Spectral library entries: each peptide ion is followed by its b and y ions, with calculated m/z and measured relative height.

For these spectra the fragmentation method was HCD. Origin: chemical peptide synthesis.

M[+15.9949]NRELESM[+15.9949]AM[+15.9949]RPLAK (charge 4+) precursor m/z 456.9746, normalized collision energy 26
147.113	192	y1
209.597	31	b3 2+
218.150	99	y2
274.118	158	b4 2+
317.170	123	y8 3+
330.660	112	b5 2+
346.181	60	y9 3+
366.215	41	y6 2+
395.182	96	b6 2+
401.734	215	y7 2+
428.287	52	y4
438.698	40	b7 2+
475.252	174	y8 2+
518.768	999	y9 2+
521.938	90	y13 3+
547.229	380	b4
559.952	189	y14 3+
583.289	756	y10 2+
639.831	51	y11 2+
660.313	188	b5
731.423	29	y6
789.356	72	b6

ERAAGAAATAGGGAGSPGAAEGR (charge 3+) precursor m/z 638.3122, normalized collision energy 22
232.140	77	y2
286.151	21	b2
329.169	498	y7 2+
349.683	34	b8 2+
361.183	58	y3
372.685	116	y8 2+
400.206	113	b9 2+
401.196	37	y9 2+
432.220	81	y4
435.725	104	b10 2+
436.715	61	y10 2+
464.236	186	b11 2+
465.225	137	y11 2+
492.746	167	b12 2+
493.736	139	y12 2+
503.257	30	y5
521.257	656	b13 2+
522.247	217	y13 2+
556.284	29	b6
556.776	518	b14 2+
557.765	131	y14 2+
560.279	52	y6
585.286	250	b15 2+
608.289	68	y15 2+
627.321	77	b7
628.803	550	b16 2+
657.331	999	y7
698.358	132	b8
705.840	20	b18 2+
741.358	29	b19 2+
744.363	241	y8
776.877	38	b20 2+
799.406	99	b9
801.385	888	y9
841.398	37	b21 2+
870.443	183	b10
872.422	140	y10
927.464	110	b11
929.444	140	y11
984.486	96	b12
986.465	138	y12
1041.507	52	b13
1043.486	259	y13
1112.544	21	b14
1114.524	49	y14
1169.566	35	b15
1256.598	119	b16

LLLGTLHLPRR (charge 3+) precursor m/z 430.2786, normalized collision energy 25
175.119	15	y1
227.175	128	b2
339.712	8	y5 2+
340.259	5	b3
396.254	8	y6 2+
428.273	10	y3
446.777	20	y7 2+
475.288	236	y8 2+
531.830	999	y9 2+
541.357	2	y4
588.372	173	y10 2+

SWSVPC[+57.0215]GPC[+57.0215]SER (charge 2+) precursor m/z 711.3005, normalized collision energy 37
175.119	90	y1
274.119	283	b2
304.162	15	y2
361.151	106	b3
391.194	18	y3
433.168	11	y7 2+
481.695	116	y8 2+
648.277	42	y5
705.298	151	y6
865.329	120	y7
871.377	61	b8
962.382	999	y8
1061.450	42	y9
1148.482	143	y10

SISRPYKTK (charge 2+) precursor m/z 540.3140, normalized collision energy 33
147.113	485	y1
201.123	145	b2
248.160	524	y2
440.256	64	y7 2+
444.257	224	b4
467.261	346	b8 2+
636.372	93	y5
704.373	130	b6
832.468	999	b7
879.505	317	y7
933.515	297	b8

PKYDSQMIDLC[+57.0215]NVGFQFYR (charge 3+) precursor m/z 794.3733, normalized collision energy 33
175.119	106	y1
226.155	82	b2
338.182	69	y2
389.218	15	b3
425.692	14	b7 2+
485.251	106	y3
504.245	63	b4
539.747	159	b9 2+
591.277	27	b5
596.289	45	b10 2+
613.309	150	y4
719.336	121	b6
760.378	147	y5
817.399	999	y6
850.376	160	b7
916.468	235	y7
963.460	112	b8
1030.510	311	y8
1078.482	196	y17 2+
1078.487	196	b9
1190.541	173	y9
1191.571	176	b10
1303.625	40	y10
1351.602	26	b11
1418.652	83	y11
1465.645	23	b12
1531.736	20	y12

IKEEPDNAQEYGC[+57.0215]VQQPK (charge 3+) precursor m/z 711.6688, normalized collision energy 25
147.113	17	y1
242.186	76	b2
244.166	367	y2
300.179	14	y5 2+
371.229	33	b3
372.224	135	y3
380.195	87	y6 2+
408.705	84	y7 2+
413.701	44	b7 2+
449.219	162	b8 2+
490.237	271	y8 2+
500.271	398	b4
500.283	398	y4
513.249	184	b9 2+
554.758	37	y9 2+
577.770	376	b10 2+
597.324	15	b5
599.351	228	y5
618.788	59	y10 2+
654.306	18	y11 2+
659.302	147	b11 2+
687.812	77	b12 2+
711.328	11	y12 2+
712.351	143	b6
759.382	263	y6
767.828	56	b13 2+
768.841	25	y13 2+
816.403	999	y7
826.394	135	b7
881.391	80	b15 2+
881.889	65	y15 2+
897.431	191	b8
945.420	112	b16 2+
946.410	84	y16 2+
979.467	574	y8
993.947	5	b17 2+
1010.457	28	y17 2+
1025.490	154	b9
1108.509	328	y9
1154.532	281	b10
1236.568	55	y10
1317.596	36	b11
1374.617	30	b12
1534.648	7	b13
1536.675	6	y13
1633.716	8	b14
1633.728	8	y14

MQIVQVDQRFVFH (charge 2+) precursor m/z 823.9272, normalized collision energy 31
156.077	618	y1
260.106	999	b2
303.145	366	y2
373.190	538	b3
402.214	39	y3
472.259	118	b4
549.282	37	y4
549.790	61	b9 2+
588.301	41	y9 2+
600.317	53	b5
623.324	35	b10 2+
637.836	114	y10 2+
694.378	127	y11 2+
699.386	34	b6
705.383	36	y5
758.407	23	y12 2+
814.413	19	b7
833.442	275	y6
948.469	209	y7
1047.537	198	y8
1098.572	35	b9
1175.596	373	y9
1245.641	52	b10
1274.664	312	y10
1344.709	168	b11
1387.748	169	y11
1491.778	183	b12

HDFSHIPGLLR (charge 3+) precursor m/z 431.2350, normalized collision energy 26
175.119	40	y1
253.093	32	b2
278.184	337	y5 2+
288.203	7	y2
312.630	393	b5 2+
334.726	7	y6 2+
369.172	48	b6 2+
400.162	26	b3
401.287	17	y3
403.256	2	y7 2+
417.698	3	b7 2+
446.209	3	b8 2+
446.772	2	y8 2+
458.309	107	y4
487.194	78	b4
520.306	3	y9 2+
555.361	999	y5
577.819	12	y10 2+
624.253	358	b5
668.445	25	y6
737.337	42	b6

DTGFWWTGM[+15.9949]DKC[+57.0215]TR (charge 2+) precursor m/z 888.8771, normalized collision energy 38
175.119	614	y1
217.082	230	b2
274.103	489	b3
276.167	172	y2
421.172	155	b4
436.197	192	y3
564.292	999	y4
607.251	144	b5
679.319	166	y5
951.400	155	b8
984.424	189	y8
1170.503	161	y9
1356.582	180	y10

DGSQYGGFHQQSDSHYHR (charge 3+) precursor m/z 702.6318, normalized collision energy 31
173.056	148	b2
175.119	215	y1
260.088	101	b3
306.654	32	y4 2+
312.178	97	y2
350.170	69	y5 2+
388.146	82	b4
451.199	27	y7 2+
475.241	103	y3
551.210	33	b5
579.258	59	y9 2+
612.300	75	y4
647.787	226	y10 2+
699.332	165	y5
721.321	87	y11 2+
749.832	201	y12 2+
778.343	890	y13 2+
814.359	65	y6
859.875	999	y14 2+
901.391	120	y7
923.904	84	y15 2+
949.380	29	b9
967.420	48	y16 2+
995.931	56	y17 2+
1029.450	97	y8
1157.508	91	y9

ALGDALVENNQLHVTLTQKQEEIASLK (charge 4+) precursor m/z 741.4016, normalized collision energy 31
147.113	455	y1
185.128	999	b2
242.150	323	b3
347.229	136	y3
357.177	842	b4
418.266	154	y4
428.214	150	b5
541.298	96	b6
637.851	91	y11 2+
694.393	128	y12 2+
732.066	265	y19 3+
737.886	101	b14 2+
769.409	556	b8
775.080	612	y20 3+
789.435	255	y7
794.451	97	y14 2+
808.103	900	y21 3+
845.797	432	y22 3+
862.981	452	y15 2+
917.494	496	y8
926.826	230	y25 3+
1040.573	253	y18 2+
1097.595	266	y19 2+
1162.116	526	y20 2+
1211.651	638	y21 2+

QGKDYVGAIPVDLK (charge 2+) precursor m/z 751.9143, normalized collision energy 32
147.113	181	y1
260.197	380	y2
314.182	17	b3
375.224	165	y3
429.209	21	b4
474.292	31	y4
571.345	999	y5
592.273	60	b5
659.374	66	y12 2+
684.429	87	y6
691.341	61	b6
755.466	27	y7
812.488	498	y8
819.400	31	b8
911.556	194	y9
932.484	134	b9
1074.619	117	y10
1189.646	109	y11

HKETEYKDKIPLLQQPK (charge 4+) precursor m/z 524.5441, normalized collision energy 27
147.113	251	y1
244.166	210	y2
266.161	73	b2
307.187	68	y5 2+
313.151	35	b5 2+
372.224	33	y3
387.196	32	b9 3+
394.682	28	b6 2+
395.204	44	b3
412.255	999	y7 2+
424.891	464	b10 3+
457.242	320	b11 3+
458.730	56	b7 2+
468.797	33	y8 2+
490.961	313	y12 3+
494.937	544	b12 3+
500.283	723	y4
532.631	247	b13 3+
575.317	57	b14 3+
580.291	270	b9 2+
590.358	78	y10 2+
610.672	36	y15 3+
613.367	514	y5
618.004	82	b15 3+
625.294	166	b5
636.833	566	b10 2+
653.370	73	y16 3+
654.406	68	y11 2+
726.451	144	y6
735.938	76	y12 2+
823.504	318	y7